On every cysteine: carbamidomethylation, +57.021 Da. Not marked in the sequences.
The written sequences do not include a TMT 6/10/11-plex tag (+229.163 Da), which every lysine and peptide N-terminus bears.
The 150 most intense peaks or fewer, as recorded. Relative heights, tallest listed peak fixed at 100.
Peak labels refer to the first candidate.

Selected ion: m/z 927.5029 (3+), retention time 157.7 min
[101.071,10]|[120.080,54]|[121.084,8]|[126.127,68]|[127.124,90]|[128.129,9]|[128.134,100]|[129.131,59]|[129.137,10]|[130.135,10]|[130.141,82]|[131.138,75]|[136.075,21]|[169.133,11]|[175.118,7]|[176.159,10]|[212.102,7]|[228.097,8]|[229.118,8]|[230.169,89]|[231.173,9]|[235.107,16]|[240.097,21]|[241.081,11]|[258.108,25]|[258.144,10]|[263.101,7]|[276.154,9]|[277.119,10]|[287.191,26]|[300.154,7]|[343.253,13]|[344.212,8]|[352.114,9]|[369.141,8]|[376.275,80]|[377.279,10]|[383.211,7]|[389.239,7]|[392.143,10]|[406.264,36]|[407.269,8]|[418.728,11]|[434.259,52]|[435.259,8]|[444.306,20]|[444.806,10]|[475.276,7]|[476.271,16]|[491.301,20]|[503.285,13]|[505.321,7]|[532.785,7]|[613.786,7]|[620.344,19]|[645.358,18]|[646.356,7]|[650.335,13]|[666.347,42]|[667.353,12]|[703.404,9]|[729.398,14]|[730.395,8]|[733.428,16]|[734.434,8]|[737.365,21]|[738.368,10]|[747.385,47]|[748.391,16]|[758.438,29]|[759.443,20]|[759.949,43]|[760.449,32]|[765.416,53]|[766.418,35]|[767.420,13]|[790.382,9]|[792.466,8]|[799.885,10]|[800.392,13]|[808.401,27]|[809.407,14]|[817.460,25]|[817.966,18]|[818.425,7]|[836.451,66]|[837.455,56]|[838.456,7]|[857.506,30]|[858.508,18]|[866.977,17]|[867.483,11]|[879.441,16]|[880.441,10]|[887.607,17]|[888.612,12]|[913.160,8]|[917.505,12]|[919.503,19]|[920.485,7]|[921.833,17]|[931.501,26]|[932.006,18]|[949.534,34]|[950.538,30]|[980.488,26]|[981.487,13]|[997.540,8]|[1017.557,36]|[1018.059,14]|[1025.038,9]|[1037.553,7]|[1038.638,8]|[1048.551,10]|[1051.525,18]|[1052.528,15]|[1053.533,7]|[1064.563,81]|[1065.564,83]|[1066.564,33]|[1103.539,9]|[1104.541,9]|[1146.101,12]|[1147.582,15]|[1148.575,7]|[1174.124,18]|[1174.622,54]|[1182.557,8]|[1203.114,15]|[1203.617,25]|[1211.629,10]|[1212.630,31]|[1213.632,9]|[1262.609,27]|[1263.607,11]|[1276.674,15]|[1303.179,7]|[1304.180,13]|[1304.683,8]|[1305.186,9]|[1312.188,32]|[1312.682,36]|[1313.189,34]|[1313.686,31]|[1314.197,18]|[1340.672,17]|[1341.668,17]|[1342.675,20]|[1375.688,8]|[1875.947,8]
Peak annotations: 120.080 -> imm F; 121.084 -> imm F M+1; 126.127 -> reporter ion; 127.124 -> reporter ion; 128.129 -> reporter ion; 128.134 -> reporter ion; 129.131 -> reporter ion; 129.137 -> reporter ion; 130.135 -> reporter ion; 130.141 -> reporter ion; 131.138 -> reporter ion; 230.169 -> cleaved tag; 231.173 -> cleaved tag M+1; 287.191 -> b1; 376.275 -> y1; 377.279 -> y1 M+1; 406.264 -> a2; 407.269 -> a2 M+1; 434.259 -> b2; 435.259 -> b2 M+1; 491.301 -> y2; 620.344 -> y3; 703.404 -> y7++; 733.428 -> y4; 734.434 -> y4 M+1; 747.385 -> b5; 748.391 -> b5 M+1; 759.949 -> y8++; 760.449 -> y8++ M+1; 817.460 -> y9++; 817.966 -> y9++ M+1; 818.425 -> b6; 866.977 -> b12++; 867.483 -> b12++ M+1; 919.503 -> y5; 921.833 -> precursor-NH3+++; 931.501 -> b13++; 932.006 -> b13++ M+1; 1017.557 -> y13++; 1018.059 -> y13++ M+1; 1048.551 -> y6; 1147.582 -> b9; 1148.575 -> b9 M+1; 1174.124 -> y16++; 1203.114 -> b17++; 1203.617 -> b17++ M+1; 1262.609 -> b10; 1263.607 -> b10 M+1; 1375.688 -> b11
Leading candidate: GFPTDATLDDIKEWLEDK, probability 0.99
Mods: only the fixed ones | Theoretical neutral mass: 2779.4889 Da | Mass error: -0.7 ppm | Explained intensity: 45% | Backbone bonds with an ion: 13 of 17 | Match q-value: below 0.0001 | Source protein: Small RNA binding exonuclease protection factor La (SSB, A0ABI7ZJN1) | Species: Felis catus | Precursor neutral mass: 2779.487 Da

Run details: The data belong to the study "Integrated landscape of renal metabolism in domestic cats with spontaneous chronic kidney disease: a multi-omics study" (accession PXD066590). The material is from Felis catus. Tissue bead-beaten in RIPA, spiked with beta-lactoglobulin, reduced, alkylated, acetone precipitated, trypsin/Lys-C digested, TMT 6-plex labelled, pooled, RP and SCX cleaned; nanoLC-MS/MS on Orbitrap Fusion Lumos, three injections per TMT set. The sample: material: kidney cortex. Proteins were proteolysed with trypsin. Instrument | Orbitrap Fusion Lumos.